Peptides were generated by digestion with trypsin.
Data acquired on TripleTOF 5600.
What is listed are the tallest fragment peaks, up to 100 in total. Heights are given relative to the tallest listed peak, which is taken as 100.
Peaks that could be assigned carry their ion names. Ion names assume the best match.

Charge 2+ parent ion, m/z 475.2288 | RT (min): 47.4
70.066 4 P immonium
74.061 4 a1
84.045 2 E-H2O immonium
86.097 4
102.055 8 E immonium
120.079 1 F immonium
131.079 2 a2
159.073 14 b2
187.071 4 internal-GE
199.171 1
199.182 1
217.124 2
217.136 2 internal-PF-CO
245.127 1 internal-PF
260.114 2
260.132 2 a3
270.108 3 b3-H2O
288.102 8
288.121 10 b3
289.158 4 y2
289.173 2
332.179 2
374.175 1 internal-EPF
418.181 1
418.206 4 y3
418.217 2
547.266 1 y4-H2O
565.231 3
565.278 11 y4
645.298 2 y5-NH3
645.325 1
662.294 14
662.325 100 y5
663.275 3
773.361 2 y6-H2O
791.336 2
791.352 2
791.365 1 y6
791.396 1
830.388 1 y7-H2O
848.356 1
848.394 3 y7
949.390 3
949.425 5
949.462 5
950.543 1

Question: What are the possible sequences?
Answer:
- TGEPFENR (almost certain)

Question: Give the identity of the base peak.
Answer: The ion y5 accounts for m/z 662.325: the last 5 residues (PFENR), charge 1+.